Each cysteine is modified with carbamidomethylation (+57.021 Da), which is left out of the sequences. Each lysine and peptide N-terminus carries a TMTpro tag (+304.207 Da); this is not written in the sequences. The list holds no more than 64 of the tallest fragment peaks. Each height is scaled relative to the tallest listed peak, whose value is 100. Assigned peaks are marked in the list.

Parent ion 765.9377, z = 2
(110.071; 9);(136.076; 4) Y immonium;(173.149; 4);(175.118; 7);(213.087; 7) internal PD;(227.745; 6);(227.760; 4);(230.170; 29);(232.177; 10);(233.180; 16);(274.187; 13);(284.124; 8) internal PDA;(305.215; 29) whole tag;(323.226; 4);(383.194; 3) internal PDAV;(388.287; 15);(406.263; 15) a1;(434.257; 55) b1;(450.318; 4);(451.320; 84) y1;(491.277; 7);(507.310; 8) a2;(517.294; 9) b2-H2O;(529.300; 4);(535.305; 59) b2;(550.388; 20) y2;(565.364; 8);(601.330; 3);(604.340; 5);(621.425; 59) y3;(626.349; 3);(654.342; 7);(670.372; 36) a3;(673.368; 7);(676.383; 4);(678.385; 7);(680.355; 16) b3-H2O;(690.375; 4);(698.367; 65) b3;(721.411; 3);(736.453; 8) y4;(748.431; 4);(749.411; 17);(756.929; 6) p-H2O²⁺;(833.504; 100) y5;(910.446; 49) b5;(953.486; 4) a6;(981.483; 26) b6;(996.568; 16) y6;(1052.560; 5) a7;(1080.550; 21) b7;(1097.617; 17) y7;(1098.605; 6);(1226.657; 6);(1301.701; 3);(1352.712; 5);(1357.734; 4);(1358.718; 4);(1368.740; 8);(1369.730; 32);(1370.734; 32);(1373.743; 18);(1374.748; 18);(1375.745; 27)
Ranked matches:
1. ETYPDAVK	99%
Chemical formula: C57[13C]14H113N11[15N]4O21; Calculated monoisotopic mass: 1529.8587 Da; Precursor error: +1.4 ppm; Intensity explained: 67%; From protein: Non-structural maintenance of chromosomes element 1 homolog (NSMCE1, Q8WV22); Residues: 182-189; Species: Homo sapiens; Measured neutral mass: 1529.861 Da

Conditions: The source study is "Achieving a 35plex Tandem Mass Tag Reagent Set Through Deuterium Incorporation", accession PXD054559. The sample under study is from Homo sapiens. Sample conditions: material: cells. The protease here was trypsin. Frag. method: HCD.